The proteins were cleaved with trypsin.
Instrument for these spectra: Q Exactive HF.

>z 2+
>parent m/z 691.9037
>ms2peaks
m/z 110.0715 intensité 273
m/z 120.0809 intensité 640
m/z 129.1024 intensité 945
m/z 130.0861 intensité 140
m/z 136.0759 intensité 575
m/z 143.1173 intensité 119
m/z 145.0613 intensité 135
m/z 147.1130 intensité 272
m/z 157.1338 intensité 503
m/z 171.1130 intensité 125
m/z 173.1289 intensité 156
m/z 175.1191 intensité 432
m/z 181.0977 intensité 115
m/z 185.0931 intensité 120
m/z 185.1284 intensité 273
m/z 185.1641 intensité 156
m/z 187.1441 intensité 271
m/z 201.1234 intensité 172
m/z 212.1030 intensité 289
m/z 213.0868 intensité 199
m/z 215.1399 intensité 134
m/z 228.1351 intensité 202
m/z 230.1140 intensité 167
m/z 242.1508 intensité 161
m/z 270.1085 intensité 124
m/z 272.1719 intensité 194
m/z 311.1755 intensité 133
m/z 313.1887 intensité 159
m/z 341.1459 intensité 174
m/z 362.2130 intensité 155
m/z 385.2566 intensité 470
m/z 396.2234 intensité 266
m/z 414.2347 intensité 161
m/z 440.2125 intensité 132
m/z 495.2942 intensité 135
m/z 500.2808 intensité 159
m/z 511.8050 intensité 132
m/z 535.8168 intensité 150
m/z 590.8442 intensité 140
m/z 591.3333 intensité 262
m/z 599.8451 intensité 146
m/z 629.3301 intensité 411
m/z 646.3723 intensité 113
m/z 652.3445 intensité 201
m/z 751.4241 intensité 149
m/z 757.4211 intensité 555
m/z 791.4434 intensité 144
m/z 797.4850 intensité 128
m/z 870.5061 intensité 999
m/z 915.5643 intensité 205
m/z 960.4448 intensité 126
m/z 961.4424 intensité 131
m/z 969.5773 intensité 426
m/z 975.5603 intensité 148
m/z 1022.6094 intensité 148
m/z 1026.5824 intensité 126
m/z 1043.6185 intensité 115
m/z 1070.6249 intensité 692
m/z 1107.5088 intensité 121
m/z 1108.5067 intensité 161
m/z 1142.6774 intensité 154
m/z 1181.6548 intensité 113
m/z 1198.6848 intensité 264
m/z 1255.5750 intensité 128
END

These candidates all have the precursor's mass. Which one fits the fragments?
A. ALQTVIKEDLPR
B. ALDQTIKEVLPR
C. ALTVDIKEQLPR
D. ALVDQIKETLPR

Candidate A, ALQTVIKEDLPR. Count the b and y ions that match: 15 for A, 6 for B, 8 for C and 6 for D.

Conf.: near certain
Fragment annotation: 175.1191 [y1]; 272.1719 [y2]; 385.2566 [y3]; 500.2808 [y4]; 629.3301 [y5]; 757.4211 [y6]; 870.5061 [y7]; 969.5773 [y8]; 1070.6249 [y9]; 535.8168 [y9^2]; 1198.6848 [y10]; 599.8451 [y10^2]; 185.1284 [b2]; 313.1887 [b3]; 414.2347 [b4]; 1181.6548 [y10-NH3]; 590.8442 [y10-H2O^2]; 591.3333 [y10-NH3^2]; 396.2234 [b4-H2O]; 495.2942 [b5-H2O]; 157.1338 [a2]; 173.1289 [int(TV-CO)]; 201.1234 [int(TV)]; 212.1030 [int(QT-H2O)]; 230.1140 [int(QT)]; 242.1508 [int(LQ)]